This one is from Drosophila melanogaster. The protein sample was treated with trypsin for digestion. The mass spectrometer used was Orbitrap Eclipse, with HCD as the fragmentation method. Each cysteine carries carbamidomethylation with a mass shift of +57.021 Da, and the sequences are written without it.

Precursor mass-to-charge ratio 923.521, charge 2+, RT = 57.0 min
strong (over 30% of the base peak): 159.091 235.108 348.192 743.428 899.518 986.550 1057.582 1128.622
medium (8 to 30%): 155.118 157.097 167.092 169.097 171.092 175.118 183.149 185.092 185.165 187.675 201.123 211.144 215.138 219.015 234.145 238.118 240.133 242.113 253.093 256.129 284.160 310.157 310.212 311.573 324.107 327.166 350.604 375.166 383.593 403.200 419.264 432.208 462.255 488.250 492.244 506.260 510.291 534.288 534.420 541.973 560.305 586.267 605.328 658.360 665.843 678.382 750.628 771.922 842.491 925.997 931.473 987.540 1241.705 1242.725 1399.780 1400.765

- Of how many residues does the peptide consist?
  19 residues.

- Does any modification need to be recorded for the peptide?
  Yes, record deamidation on Q17.

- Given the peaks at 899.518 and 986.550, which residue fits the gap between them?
  Between the peaks lies a gap of 87.032, matching serine (S), for which the residue mass is 87.032.

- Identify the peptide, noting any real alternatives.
  YALVSAIAASGVPALVQ(deam)SK
Assignment confidence: high, 98%

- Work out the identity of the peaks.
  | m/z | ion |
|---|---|
| 743.428 | y7 |
| 1128.622 | y12 |
| 235.108 | b2 |
| 1057.582 | y11 |
| 986.550 | y10 |
| 348.192 | b3 |
| 899.518 | y9 |
| 1399.780 | y15 |
| 842.491 | y8 |
| 605.328 | b6 |
| 1241.705 | y13 |
| 510.291 | internal PALVQ(deam) |
| 234.145 | y2 |
| 462.255 | y4 |
| 534.288 | b5 |

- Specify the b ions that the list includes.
  b2, b3, b5 and b6.

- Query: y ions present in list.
  y2, y4, y7, y8, y9, y10, y11, y12, y13 and y15.